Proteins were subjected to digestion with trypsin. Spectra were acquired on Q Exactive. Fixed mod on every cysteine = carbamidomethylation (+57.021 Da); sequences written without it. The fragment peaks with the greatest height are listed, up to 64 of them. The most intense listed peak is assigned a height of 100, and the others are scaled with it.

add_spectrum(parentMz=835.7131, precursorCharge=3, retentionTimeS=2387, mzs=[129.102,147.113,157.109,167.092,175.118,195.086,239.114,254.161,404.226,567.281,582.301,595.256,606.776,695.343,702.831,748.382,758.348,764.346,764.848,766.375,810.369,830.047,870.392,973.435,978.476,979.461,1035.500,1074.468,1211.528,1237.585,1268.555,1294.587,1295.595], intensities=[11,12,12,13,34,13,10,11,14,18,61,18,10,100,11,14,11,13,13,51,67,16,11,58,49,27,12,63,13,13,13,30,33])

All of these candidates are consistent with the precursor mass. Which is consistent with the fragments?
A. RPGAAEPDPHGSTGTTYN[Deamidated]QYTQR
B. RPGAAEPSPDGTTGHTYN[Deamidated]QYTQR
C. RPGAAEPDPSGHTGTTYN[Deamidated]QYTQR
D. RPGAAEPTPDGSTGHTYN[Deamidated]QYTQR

B
Tally of matched b and y ions: 9 for A, 18 for B, 12 for C and 13 for D.

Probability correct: 0.98
What each peak is:
y1-H2O 157.109
internal GH-CO 167.092
y1 175.118
internal GH 195.086
internal HT 239.114
b2 254.161
y3 404.226
y4 567.281
b6 582.301
y5 695.343
b8-H2O 748.382
b16-NH3++ 758.348
y13++ 764.346
y13++ M+1 764.848
b8 766.375
y6 810.369
precursor-NH3+++ 830.047
y15++ 870.392
y7 973.435
b10 978.476
b11 1035.500
y8 1074.468
y9 1211.528
b13 1237.585
y10 1268.555
b14 1294.587
b14 M+1 1295.595